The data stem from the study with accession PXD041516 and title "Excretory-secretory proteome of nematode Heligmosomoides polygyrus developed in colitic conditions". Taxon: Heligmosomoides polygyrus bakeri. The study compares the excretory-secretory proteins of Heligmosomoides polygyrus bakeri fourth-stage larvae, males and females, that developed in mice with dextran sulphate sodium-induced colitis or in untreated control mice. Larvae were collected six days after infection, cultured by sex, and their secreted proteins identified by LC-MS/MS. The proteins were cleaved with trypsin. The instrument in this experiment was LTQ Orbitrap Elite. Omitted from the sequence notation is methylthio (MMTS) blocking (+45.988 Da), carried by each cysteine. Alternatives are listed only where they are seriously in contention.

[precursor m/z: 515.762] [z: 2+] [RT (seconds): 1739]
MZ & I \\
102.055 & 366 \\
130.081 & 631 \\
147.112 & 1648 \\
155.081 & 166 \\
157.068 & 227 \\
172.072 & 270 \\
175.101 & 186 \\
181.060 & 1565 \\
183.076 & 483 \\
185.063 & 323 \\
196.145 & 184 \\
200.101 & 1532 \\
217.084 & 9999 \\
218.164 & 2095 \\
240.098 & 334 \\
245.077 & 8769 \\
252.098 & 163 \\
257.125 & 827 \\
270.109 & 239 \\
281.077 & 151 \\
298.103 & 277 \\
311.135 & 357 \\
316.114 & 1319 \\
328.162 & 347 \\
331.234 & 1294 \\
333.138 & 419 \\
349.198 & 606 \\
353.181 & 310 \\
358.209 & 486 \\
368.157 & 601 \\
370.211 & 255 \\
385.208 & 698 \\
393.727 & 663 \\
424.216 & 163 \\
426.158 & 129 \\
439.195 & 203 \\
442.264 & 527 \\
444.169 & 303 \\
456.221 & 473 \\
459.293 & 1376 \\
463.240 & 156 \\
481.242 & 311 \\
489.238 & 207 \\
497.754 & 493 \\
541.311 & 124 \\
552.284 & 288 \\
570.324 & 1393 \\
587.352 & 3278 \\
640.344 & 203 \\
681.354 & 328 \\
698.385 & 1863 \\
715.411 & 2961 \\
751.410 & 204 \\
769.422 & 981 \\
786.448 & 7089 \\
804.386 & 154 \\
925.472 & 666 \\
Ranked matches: {"DEAQQQLAK": 0.99}
Mods: none
Molecular formula: C42H71N13O17
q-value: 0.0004
Cleavage: one end was not made by the enzyme
Peak assignments: 102.06 = imm. E, 147.11 = y1, 217.08 = a2, 245.08 = b2, 257.13 = QQ internal, 298.10 = b3-H2O, 316.11 = b3, 328.16 = AQQ internal, 331.23 = y3, 358.21 = y6++, 370.21 = QQL internal, 393.73 = y7++, 426.16 = b4-H2O, 442.26 = y4-NH3, 444.17 = b4, 456.22 = AQQQ internal, 459.29 = y4, 570.32 = y5-NH3, 587.35 = y5, 698.39 = y6-NH3, 715.41 = y6, 769.42 = y7-NH3, 786.45 = y7